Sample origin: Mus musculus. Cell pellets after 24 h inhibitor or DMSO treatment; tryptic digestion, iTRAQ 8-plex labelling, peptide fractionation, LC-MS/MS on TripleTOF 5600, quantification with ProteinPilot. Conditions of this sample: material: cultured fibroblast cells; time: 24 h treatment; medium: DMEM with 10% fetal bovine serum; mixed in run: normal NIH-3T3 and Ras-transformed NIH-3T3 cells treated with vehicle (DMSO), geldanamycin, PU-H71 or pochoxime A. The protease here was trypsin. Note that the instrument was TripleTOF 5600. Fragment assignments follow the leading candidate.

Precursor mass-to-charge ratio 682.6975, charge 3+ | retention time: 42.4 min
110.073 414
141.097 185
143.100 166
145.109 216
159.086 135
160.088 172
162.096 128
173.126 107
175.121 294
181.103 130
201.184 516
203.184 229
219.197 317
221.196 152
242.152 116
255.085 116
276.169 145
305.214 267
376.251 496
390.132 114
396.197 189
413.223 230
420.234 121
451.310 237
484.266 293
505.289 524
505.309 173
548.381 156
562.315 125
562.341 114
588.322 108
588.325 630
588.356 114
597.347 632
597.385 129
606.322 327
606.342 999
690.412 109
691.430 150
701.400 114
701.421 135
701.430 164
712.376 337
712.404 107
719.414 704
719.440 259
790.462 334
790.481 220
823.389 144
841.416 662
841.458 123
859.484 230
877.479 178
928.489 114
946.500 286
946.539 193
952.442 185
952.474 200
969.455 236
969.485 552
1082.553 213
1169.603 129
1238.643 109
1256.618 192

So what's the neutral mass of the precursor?
It comes to 2045.071 Da, via (m/z − 1.00728) × 3.

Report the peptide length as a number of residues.
16 residues in total.

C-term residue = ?
Arginine, written R.

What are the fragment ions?
175.121 is y1 +R; 276.169 is y2 +T; 413.223 is y3 +H; 484.266 is y4 +A; 597.347 is y5 +L; 712.376 is y6 +D; 841.416 is y7 +E; 969.485 is y8 +Q; 1082.553 is y9 +L; 1169.603 is y10 +S; 1256.618 is y11 +S; 376.251 is b1 +(itraq8)-A; 505.289 is b2 +E; 606.342 is b3 +T; 719.414 is b4 +L; 790.462 is b5 +A; 877.479 is b6 +S; 396.197 is y3-NH3; 952.442 is y8-NH3; 588.325 is b3-H2O; 701.421 is b4-H2O; 859.484 is b6-H2O; 946.500 is b7-H2O; 691.430 is a4; 242.152 is int(LQ); 110.073 is imm(H); 305.214 is intact tag

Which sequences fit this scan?
(itraq8)-AETLASSLQEDLAHTR, 99%

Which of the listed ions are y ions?
y1, y2, y3, y4, y5, y6, y7, y8, y9, y10 and y11.